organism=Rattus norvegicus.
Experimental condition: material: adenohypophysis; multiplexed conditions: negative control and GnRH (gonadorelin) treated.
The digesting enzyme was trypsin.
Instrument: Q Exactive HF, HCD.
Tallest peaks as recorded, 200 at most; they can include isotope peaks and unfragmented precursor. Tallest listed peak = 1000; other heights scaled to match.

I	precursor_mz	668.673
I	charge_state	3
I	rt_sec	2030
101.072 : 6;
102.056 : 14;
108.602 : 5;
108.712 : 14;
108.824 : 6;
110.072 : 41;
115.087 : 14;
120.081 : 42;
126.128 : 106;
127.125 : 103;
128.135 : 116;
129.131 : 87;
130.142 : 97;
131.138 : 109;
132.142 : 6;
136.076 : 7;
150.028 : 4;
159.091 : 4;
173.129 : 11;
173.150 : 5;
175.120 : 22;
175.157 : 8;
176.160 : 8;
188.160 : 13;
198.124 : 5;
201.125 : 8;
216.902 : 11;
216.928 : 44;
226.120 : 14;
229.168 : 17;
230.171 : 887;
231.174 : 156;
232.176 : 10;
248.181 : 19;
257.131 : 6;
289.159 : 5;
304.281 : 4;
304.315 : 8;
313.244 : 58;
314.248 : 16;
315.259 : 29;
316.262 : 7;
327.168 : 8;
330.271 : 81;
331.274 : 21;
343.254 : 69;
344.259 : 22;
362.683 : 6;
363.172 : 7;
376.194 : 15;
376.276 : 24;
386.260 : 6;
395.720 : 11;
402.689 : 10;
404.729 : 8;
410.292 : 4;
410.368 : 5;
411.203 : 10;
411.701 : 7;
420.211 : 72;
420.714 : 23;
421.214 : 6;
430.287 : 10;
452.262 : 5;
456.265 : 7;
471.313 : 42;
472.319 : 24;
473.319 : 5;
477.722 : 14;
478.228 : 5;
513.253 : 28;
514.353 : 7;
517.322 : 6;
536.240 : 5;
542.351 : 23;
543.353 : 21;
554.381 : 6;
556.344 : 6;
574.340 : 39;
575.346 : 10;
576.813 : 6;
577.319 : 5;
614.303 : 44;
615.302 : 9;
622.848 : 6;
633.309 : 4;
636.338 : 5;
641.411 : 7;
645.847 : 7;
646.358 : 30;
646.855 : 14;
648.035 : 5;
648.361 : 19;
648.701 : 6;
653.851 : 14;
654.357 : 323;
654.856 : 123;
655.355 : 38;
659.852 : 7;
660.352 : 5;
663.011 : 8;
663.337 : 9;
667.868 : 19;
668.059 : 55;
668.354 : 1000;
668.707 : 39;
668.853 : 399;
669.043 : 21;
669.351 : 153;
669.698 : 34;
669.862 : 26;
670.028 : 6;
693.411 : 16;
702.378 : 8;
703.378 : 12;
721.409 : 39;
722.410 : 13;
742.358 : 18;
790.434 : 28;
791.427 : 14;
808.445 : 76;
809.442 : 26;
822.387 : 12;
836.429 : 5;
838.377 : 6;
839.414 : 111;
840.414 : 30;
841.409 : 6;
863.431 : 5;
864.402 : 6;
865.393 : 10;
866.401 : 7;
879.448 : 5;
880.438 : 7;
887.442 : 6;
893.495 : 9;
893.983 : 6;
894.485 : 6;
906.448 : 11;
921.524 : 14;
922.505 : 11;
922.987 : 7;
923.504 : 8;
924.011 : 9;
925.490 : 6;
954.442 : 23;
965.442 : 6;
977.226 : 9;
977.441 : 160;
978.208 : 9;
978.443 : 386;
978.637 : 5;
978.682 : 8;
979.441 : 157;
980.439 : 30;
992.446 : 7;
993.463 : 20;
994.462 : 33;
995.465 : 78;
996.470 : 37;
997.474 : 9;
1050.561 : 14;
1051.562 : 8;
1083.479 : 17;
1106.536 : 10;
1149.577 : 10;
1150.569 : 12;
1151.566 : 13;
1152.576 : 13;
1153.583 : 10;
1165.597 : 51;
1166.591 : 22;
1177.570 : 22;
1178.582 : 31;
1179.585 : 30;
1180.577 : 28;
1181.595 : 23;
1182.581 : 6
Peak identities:
y1 +R: 175.120
y2 +N: 289.159
y3 +S: 376.194
y4 +H: 513.253
y4++: 257.131
y5 +T: 614.303
y6 +Q: 742.358
y7 +P: 839.414
y7++: 420.211
y8 +D: 954.442
y8++: 477.722
y9 +E: 1083.479
b1 +(tmt)-L: 343.254
b2 +S: 430.287
b3 +S: 517.322
b4 +G: 574.340
b5 +F: 721.409
b6 +S: 808.445
b7 +L: 921.524
b8 +E: 1050.561
b9 +D: 1165.597
y6-H2O++: 362.683
y6-NH3++: 363.172
y7-NH3: 822.387
y7-H2O++: 411.203
b6-H2O: 790.434
b15-H2O++: 906.448
a1: 315.259
a5: 693.411
internal PQT: 327.168
immonium Q: 101.072
immonium E: 102.056
immonium H: 110.072
immonium F: 120.081
cleaved tag: 230.171
tag reporter: 126.128
tag reporter: 127.125
tag reporter: 128.135
tag reporter: 129.131
tag reporter: 130.142
tag reporter: 131.138
tag reporter M+1: 132.142
cleaved tag M+1: 231.174
cleaved tag M+2: 232.176
a1 M+1: 316.262
b1 M+1: 344.259
y7-H2O++ M+1: 411.701
y7++ M+1: 420.714
y7++ M+2: 421.214
y8++ M+1: 478.228
b4 M+1: 575.346
y5 M+1: 615.302
b5 M+1: 722.410
b6 M+1: 809.442
y7 M+1: 840.414
b8 M+1: 1051.562
b9 M+1: 1166.591
What it could be:
- (tmt)-LSSGFSLEDPQTHSNR (prob. 99%)
Chemical formula: C82[13C]4H135N24[15N]O30 | Calculated monoisotopic mass: 2002.9911 Da | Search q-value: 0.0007 | Observed mass: 2002.997 Da | Specificity: one end was not made by the enzyme | Order taken from the database: none